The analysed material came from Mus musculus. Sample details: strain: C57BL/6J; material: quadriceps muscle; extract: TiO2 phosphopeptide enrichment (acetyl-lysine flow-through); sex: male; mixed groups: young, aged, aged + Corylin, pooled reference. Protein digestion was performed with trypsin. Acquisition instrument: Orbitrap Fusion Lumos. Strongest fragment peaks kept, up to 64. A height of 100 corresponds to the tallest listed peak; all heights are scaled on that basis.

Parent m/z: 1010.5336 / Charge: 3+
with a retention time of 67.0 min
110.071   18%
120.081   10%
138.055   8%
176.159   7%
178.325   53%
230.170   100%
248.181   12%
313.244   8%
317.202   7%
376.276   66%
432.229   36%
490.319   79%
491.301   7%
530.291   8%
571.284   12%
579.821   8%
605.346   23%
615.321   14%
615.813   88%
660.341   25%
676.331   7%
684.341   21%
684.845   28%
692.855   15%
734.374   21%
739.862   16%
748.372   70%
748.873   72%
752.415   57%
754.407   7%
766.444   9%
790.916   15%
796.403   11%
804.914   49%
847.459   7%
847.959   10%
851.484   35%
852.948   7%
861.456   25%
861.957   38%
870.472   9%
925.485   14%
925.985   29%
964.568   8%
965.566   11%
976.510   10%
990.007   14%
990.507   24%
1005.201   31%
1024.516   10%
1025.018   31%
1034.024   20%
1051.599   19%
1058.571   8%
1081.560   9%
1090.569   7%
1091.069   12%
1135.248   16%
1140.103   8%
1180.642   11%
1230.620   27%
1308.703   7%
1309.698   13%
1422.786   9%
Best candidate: (tmt)-SN(deam)IDRLEGDHQLLQESLVFDNK(tmt) [99%]
Elemental formula: C126[13C]8H215N33[15N]2O44 | Monoisotopic mass: 3028.5871 Da | Mass error: -2.7 ppm | Explained intensity: 74% | Bonds covered: 17 of 21 | Organism: Mus musculus | Neutral mass: 3028.579 Da | Residues whose order the peaks leave open: I3-D4, R5-E7, G8-D9
Assignments:
| m/z | ion |
|---|---|
| 110.071 | imm. H |
| 120.081 | imm. F |
| 230.170 | intact tag |
| 317.202 | b1 |
| 376.276 | y1 |
| 432.229 | b2 |
| 490.319 | y2 |
| 605.346 | y3 |
| 615.813 | b9++ |
| 660.341 | b4 |
| 684.341 | b10++ |
| 684.845 | b10++ isotope |
| 739.862 | b11-NH3++ |
| 748.372 | b11++ |
| 748.873 | b11++ isotope |
| 752.415 | y4 |
| 796.403 | b12-NH3++ |
| 804.914 | b12++ |
| 851.484 | y5 |
| 852.948 | b13-NH3++ |
| 861.456 | b13++ |
| 861.957 | b13++ isotope |
| 925.485 | b14++ |
| 925.985 | b14++ isotope |
| 964.568 | y6 |
| 990.007 | b15++ |
| 990.507 | b15++ isotope |
| 1024.516 | b16-H2O++ |
| 1025.018 | b16-NH3++ |
| 1051.599 | y7 |
| 1058.571 | b7 |
| 1081.560 | b17-NH3++ |
| 1180.642 | y8 |
| 1230.620 | b9 |
| 1308.703 | y9 |